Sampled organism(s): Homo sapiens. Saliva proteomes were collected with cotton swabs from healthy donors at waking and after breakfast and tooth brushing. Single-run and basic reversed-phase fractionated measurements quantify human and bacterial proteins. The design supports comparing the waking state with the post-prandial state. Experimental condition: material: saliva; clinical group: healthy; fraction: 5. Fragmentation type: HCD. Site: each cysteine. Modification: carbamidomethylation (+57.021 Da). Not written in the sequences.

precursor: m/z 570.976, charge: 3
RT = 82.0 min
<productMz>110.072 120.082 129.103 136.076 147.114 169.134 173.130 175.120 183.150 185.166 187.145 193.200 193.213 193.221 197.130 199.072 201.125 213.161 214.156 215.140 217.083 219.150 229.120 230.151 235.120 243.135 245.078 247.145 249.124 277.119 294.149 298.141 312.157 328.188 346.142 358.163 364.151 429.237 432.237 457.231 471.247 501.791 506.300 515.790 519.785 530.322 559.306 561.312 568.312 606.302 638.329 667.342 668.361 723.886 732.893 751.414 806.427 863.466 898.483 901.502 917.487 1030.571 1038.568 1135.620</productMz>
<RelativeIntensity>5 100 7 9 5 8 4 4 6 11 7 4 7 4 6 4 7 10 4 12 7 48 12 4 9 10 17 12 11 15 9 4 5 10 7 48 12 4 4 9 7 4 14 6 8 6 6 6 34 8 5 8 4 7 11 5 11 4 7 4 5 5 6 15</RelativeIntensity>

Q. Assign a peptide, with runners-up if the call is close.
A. VFQ[+0.9840]SLPHENKPLTLS [99%]

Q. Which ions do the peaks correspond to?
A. [(110.072, "Imm-H"), (120.082, "Imm-F"), (187.145, "int. LT-CO"), (197.130, "int. LT-H2O"), (199.072, "int. Q[+0.9840]S-H2O"), (201.125, "y2-H2O"), (215.140, "int. LT"), (217.083, "int. Q[+0.9840]S"), (219.150, "a2"), (235.120, "int. PH"), (247.145, "b2"), (249.124, "int. FQ[+0.9840]-CO"), (277.119, "int. FQ[+0.9840]"), (346.142, "int. FQ[+0.9840]S-H2O"), (364.151, "int. FQ[+0.9840]S"), (519.785, "y9^2+"), (530.322, "y5"), (559.306, "y10-H2O^2+"), (568.312, "y10^2+"), (606.302, "int. PHENK"), (723.886, "y13-H2O^2+"), (732.893, "y13^2+"), (806.427, "y14^2+"), (901.502, "y8"), (1038.568, "y9"), (1135.620, "y10")]

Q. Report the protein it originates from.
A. Cystatin-B (CSTB, P04080), residues 69 to 83.

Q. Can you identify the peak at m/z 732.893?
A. m/z 732.893 is labelled y13^2+, which refers to the last 13 residues (QSLPHENKPLTLS), charge 2+.

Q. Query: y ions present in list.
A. y5, y8, y9, y10, y13 and y14.

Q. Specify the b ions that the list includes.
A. b2.